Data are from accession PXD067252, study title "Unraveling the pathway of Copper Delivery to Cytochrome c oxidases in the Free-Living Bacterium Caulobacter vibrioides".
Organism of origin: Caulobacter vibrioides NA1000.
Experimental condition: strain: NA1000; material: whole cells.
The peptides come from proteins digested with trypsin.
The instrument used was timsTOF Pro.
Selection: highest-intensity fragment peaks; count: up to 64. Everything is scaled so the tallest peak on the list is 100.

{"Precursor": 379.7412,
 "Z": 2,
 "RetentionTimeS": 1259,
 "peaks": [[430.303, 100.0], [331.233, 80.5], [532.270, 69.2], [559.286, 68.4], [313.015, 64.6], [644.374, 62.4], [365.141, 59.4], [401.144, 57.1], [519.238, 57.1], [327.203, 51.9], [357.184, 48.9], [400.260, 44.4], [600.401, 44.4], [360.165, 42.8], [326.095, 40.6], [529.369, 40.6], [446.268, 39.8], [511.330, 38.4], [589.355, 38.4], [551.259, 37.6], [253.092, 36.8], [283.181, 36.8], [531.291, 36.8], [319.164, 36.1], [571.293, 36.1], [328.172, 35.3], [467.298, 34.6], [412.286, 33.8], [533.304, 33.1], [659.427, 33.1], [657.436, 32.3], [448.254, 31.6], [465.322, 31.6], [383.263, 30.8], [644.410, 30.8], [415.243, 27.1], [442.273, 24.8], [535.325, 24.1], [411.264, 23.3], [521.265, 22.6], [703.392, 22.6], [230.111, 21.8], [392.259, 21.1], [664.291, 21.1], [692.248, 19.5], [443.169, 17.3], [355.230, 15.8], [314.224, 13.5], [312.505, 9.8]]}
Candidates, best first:
1. TGAVVLAK	firm
PTMs: none | Theoretical neutral mass: 757.4698 Da | Mass error: -2.6 ppm | Share of listed intensity explained: 17% | Bonds covered: 5 of 7 | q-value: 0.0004 | Protein match: Competence/damage-inducible protein CinA (CCNA_02756, A0A0H3CBF9) | Location: 165-172 | Organism: Caulobacter vibrioides | Precursor neutral mass: 757.468 Da | Stretches of unproven order: L6-K8
Annotation: 331.233 -> y3+ | 430.303 -> y4+ | 529.369 -> y5+ | 600.401 -> y6+ | 657.436 -> y7+ | 230.111 -> b3+